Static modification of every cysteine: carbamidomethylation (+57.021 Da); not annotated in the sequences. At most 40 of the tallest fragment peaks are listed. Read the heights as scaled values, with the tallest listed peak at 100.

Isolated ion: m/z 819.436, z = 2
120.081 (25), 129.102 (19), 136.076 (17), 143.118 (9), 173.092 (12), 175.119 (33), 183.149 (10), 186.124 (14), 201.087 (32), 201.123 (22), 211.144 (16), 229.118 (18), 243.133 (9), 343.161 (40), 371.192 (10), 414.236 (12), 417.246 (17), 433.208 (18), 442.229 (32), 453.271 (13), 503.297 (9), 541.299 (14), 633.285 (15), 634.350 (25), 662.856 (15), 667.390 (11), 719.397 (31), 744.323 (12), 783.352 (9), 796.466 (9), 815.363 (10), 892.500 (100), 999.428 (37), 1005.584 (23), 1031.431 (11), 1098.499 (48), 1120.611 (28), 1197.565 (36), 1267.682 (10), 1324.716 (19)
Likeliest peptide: AELGFDLPQHILER - 99%
Modified residues: none; Calculated monoisotopic mass: 1636.8573 Da; Explained intensity: 58%; Cleavages seen: 9 of 13; Observed mass: 1636.857 Da; Order not shown by the fragments: A1-E2, P8-Q9, H10-I11, L12-E13
Interpreted peaks:
mz,ion
120.08,imm F
173.09,a2+
175.12,y1+
183.15,int(LP-CO)
201.09,b2+
201.12,int(DL-CO)
211.14,int(LP)
229.12,int(DL)
243.13,int(EL)
371.19,b4+
417.25,y3+
433.21,int(LGFD)
503.30,y8++
633.29,b6+
634.35,y10++
662.86,y11++
667.39,y5+
719.40,y12++
892.50,y7+
1005.58,y8+
1120.61,y9+
1267.68,y10+

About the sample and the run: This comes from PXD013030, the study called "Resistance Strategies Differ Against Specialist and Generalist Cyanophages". Conditions of this sample: organism: Synechococcus; treatment: cyanophage infection. Protein cleavage by trypsin. Tandem mass spectra were obtained on Q Exactive by means of HCD fragmentation.